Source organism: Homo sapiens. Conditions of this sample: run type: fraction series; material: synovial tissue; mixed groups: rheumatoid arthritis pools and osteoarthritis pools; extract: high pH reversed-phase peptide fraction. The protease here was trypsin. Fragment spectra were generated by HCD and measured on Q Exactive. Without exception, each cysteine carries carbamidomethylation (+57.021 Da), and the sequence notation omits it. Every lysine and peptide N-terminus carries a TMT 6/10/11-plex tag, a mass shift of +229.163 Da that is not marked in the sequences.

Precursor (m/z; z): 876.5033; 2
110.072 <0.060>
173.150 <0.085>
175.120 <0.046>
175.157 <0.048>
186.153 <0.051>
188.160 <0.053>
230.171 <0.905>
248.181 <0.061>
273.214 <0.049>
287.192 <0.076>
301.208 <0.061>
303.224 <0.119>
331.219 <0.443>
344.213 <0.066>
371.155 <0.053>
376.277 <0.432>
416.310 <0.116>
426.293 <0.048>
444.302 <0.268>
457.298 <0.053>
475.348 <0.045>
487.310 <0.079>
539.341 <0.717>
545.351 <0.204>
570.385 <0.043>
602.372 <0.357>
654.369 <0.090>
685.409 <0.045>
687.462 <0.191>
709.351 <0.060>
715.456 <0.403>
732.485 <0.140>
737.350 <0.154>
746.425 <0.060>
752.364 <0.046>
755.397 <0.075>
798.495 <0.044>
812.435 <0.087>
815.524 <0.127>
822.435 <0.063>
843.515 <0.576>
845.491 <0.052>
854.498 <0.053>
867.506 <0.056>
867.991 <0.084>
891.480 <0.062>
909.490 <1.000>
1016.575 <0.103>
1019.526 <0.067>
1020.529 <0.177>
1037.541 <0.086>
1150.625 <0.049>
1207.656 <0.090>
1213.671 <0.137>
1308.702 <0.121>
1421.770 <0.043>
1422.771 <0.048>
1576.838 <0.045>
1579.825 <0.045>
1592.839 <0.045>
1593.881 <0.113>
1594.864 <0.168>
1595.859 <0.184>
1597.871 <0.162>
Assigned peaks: 376.277 y1 +K; 539.341 y2 +Y; 654.369 y3 +D; 812.435 y5 +GT; 909.490 y6 +P; 1037.541 y7 +Q; 1150.625 y8 +L; 1207.656 y9 +G; 1308.702 y10 +T; 331.219 b1 +T; 444.302 b2 +I; 545.351 b3 +T; 602.372 b4 +G; 715.456 b5 +L; 843.515 b6 +Q; 1213.671 b10; 891.480 y6-H2O; 1020.529 y7-NH3; 426.293 b2-H2O; 303.224 a1; 416.310 a2; 687.462 a5; 815.524 a6; 867.506 prec-H2O++; 867.991 prec-NH3++; 371.155 int. PGTD; 230.171 cleaved tag
Candidates:
- TITGLQPGTDYK (very high, 99%)
Formula: C73[13C]8H132N16[15N]2O24; Precursor mass error: +2.8 ppm; Explained intensity: 72%; Bonds covered: 10 of 11; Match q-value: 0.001; Peptide ends: one end was not made by the enzyme